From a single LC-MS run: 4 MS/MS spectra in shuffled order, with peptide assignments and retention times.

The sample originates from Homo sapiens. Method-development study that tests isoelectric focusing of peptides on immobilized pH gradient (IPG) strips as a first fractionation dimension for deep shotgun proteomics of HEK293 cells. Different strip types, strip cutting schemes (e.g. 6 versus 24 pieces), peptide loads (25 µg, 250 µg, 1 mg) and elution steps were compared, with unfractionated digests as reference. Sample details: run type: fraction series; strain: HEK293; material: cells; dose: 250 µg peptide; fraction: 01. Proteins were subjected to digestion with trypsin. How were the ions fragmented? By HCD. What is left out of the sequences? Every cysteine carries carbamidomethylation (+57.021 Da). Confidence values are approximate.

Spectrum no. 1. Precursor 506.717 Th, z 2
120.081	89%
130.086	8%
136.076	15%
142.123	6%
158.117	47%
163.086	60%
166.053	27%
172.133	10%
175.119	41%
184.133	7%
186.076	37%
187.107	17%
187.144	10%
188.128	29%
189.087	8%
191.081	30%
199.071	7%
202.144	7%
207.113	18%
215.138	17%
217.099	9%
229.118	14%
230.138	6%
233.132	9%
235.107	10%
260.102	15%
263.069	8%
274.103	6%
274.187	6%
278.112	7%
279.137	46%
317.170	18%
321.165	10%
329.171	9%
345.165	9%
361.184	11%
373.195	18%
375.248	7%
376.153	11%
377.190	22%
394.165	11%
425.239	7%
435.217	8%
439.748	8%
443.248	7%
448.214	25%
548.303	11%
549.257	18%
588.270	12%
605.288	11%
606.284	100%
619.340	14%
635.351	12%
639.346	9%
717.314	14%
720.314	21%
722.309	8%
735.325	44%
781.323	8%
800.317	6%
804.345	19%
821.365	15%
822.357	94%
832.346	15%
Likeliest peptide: [Carbamyl]-FSEGTSADR (prob. 99%)
Fragment assignments:
- 175.119: y1
- 361.184: y3
- 448.214: y4
- 549.257: y5
- 606.284: y6
- 735.325: y7
- 822.357: y8
- 191.081: b1
- 278.112: b2
- 588.270: y6-H2O
- 717.314: y7-H2O
- 804.345: y8-H2O
- 260.102: b2-H2O
- 163.086: a1
- 189.087: internal TS
- 274.103: internal SEG
- 120.081: immonium F
RT: 50.7 min

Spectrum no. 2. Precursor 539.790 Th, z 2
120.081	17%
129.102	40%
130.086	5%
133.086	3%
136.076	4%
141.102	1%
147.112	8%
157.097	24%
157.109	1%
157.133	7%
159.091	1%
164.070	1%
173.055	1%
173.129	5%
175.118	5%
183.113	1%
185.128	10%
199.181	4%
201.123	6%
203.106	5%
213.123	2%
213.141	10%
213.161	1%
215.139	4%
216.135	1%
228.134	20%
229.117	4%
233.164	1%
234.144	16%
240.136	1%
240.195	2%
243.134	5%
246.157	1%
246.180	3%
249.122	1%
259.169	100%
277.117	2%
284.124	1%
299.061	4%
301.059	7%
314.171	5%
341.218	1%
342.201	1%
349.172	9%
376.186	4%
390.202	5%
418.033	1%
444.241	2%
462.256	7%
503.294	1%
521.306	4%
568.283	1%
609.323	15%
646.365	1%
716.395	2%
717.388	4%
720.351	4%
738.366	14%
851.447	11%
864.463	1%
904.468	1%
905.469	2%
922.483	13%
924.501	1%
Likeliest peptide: [Carbamyl]-IALEFLDSK (prob. 99%)
Fragment assignments:
- 147.112: y1
- 234.144: y2
- 349.172: y3
- 462.256: y4
- 609.323: y5
- 738.366: y6
- 851.447: y7
- 922.483: y8
- 157.097: b1
- 228.134: b2
- 341.218: b3
- 130.086: y1-NH3
- 216.135: y2-H2O
- 444.241: y4-H2O
- 720.351: y6-H2O
- 904.468: y8-H2O
- 129.102: a1
- 157.133: internal AL-CO
- 185.128: internal AL
- 201.123: internal LD-CO
- 215.139: internal LE-CO
- 229.117: internal LD
- 243.134: internal LE
- 249.122: internal EF-CO
- 277.117: internal EF
- 314.171: internal ALE
- 376.186: internal FLD
- 390.202: internal LEF
- 120.081: immonium F
RT: 195.6 min

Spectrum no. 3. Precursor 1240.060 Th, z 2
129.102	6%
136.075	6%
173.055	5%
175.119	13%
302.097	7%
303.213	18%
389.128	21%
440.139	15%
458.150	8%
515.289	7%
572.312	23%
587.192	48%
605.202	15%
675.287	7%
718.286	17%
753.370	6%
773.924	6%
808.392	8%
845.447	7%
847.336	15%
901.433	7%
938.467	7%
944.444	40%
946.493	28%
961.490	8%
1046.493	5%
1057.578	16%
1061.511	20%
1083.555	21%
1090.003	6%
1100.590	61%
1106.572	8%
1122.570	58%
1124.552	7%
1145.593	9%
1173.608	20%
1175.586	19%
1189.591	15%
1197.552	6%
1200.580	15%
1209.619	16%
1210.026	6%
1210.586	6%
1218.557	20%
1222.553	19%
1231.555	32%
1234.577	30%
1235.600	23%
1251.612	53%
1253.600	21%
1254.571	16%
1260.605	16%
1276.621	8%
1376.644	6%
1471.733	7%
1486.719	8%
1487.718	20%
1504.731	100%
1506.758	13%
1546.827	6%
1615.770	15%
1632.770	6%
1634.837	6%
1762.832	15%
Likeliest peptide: [Carbamyl]-EESSELEQPFAQDTSSVGPDRK (prob. 99%)
Fragment assignments:
- 303.213: y2
- 515.289: y4
- 572.312: y5
- 845.447: y8
- 946.493: y9
- 1061.511: y10
- 1260.605: y12
- 1504.731: y14
- 173.055: b1
- 302.097: b2
- 389.128: b3
- 605.202: b5
- 718.286: b6
- 847.336: b7
- 129.102: y1-H2O
- 1486.719: y14-H2O
- 1487.718: y14-NH3
- 1615.770: y15-NH3
- 808.392: y15-NH3++
- 458.150: b4-H2O
- 587.192: b5-H2O
- 1231.555: p-NH3++
RT: 115.0 min

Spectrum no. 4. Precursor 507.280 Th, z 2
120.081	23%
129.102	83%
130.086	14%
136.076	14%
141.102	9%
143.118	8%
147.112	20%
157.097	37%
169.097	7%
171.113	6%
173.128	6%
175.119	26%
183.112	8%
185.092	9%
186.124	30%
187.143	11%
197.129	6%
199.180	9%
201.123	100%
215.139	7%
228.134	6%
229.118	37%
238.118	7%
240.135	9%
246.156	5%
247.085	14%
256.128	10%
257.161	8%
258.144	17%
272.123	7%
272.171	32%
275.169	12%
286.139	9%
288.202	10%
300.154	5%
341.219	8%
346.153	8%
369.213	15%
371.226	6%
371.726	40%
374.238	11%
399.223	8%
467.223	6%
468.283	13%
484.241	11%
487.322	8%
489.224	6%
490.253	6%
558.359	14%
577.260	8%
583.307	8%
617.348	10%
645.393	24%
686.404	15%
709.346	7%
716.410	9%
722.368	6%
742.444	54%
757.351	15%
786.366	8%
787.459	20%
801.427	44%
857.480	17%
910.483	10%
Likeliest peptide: [Carbamyl]-IDPSALVQK (prob. 99%)
Fragment assignments:
- 147.112: y1
- 275.169: y2
- 374.238: y3
- 487.322: y4
- 558.359: y5
- 645.393: y6
- 742.444: y7
- 371.726: y7++
- 157.097: b1
- 272.123: b2
- 130.086: y1-NH3
- 257.161: y2-H2O
- 258.144: y2-NH3
- 129.102: a1
- 238.118: internal PSA-H2O
- 256.128: internal PSA
- 341.219: internal LVQ
- 369.213: internal PSAL
- 371.226: internal SALV
- 468.283: internal PSALV
RT: 124.2 min